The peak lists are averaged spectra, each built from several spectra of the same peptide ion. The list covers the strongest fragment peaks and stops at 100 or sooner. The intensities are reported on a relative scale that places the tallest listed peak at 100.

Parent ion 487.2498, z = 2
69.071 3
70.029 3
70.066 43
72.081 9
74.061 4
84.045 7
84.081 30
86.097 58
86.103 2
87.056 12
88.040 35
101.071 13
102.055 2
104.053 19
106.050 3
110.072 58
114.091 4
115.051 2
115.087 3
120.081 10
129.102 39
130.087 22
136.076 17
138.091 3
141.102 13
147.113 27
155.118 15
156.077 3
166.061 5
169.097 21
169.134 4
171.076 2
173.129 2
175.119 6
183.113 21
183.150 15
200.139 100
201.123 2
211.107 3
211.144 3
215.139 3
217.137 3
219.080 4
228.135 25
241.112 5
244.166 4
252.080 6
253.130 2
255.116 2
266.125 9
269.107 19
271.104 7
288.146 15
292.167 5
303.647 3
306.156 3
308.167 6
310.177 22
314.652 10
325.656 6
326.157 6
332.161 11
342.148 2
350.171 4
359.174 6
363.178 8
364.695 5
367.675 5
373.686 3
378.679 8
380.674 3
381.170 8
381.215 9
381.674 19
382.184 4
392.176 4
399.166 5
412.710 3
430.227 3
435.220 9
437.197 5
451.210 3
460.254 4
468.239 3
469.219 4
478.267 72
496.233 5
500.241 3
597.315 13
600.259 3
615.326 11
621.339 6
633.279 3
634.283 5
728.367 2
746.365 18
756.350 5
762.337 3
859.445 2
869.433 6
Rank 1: NLMHPAYK
Assignment confidence: very high, 99%
Mods: none | Formula: C44H68N12O11S | Calculated monoisotopic mass: 972.4851 Da | Explained intensity: 64% | Bond coverage: 7 of 7 | Protein: Aspartate ammonia-lyase (aspA, P0AC38) | Position in protein: 461-468 | Residues the ladder does not order: none
Ions assigned:
70.066,Imm-P
84.081,Imm-K-NH3
86.097,Imm-L/I
87.056,a1
104.053,Imm-M
110.072,Imm-H
129.102,y1-H2O
130.087,y1-NH3
136.076,Imm-Y
141.102,int PA-CO
147.113,y1
169.097,int PA
200.139,a2
211.107,b2-NH3
228.135,b2
241.112,int MH-CO
269.107,int MH
292.167,y2-H2O
306.156,int HPA
308.167,y5 2+
310.177,y2
332.161,int PAY
342.148,b3-NH3
359.174,b3
373.686,y6 2+
381.215,y3
430.227,y7 2+
437.197,int MHPA
460.254,y4-H2O
468.239,a4
469.219,int HPAY
478.267,y4
496.233,b4
615.326,y5
746.365,y6
859.445,y7

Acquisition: Sample species: Escherichia coli. Method used for fragmentation: HCD.